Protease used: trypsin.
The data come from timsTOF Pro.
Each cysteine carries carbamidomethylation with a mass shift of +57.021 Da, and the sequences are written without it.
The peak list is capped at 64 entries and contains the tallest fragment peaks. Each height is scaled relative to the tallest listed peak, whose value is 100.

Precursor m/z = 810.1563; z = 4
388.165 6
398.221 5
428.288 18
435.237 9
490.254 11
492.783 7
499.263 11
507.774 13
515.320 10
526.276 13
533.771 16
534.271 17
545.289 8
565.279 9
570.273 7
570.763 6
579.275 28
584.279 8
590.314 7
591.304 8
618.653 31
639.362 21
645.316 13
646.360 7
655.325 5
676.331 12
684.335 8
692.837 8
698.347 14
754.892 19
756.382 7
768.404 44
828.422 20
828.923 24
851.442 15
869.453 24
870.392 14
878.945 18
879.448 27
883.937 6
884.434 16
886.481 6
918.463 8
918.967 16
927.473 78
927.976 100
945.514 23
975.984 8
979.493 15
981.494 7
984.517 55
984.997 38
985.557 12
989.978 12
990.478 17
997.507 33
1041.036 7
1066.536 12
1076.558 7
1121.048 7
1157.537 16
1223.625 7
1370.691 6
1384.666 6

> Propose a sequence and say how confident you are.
{"LAGHFLETQCLNPTFLCNHPQLMSPLAK": 0.99}

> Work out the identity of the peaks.
int. CLN (388.165), int. HFL (398.221), y4+ (428.288), b9-H2O++ (490.254), y9++ (492.783), b9++ (499.263), y5+ (515.320), b5+ (526.276), b10-H2O++ (570.273), b10-NH3++ (570.763), b10++ (579.275), y16+++ (618.653), b6+ (639.362), y6+ (646.360), b12++ (692.837), y12++ (698.347), y13++ (754.892), b7+ (768.404), y14++ (828.422), y14++ isotope (828.923), b8-H2O+ (851.442), b8+ (869.453), y15++ (878.945), y15++ isotope (879.448), y16-H2O++ (918.463), y16-NH3++ (918.967), y16++ (927.473), y16++ isotope (927.976), y17-NH3++ (975.984), b9-H2O+ (979.493), b9+ (997.507), y18++ (1041.036), y19++ (1121.048), b10+ (1157.537), b12+ (1384.666)

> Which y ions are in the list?
y4, y5, y6, y9, y12, y13, y14, y15, y16, y18 and y19.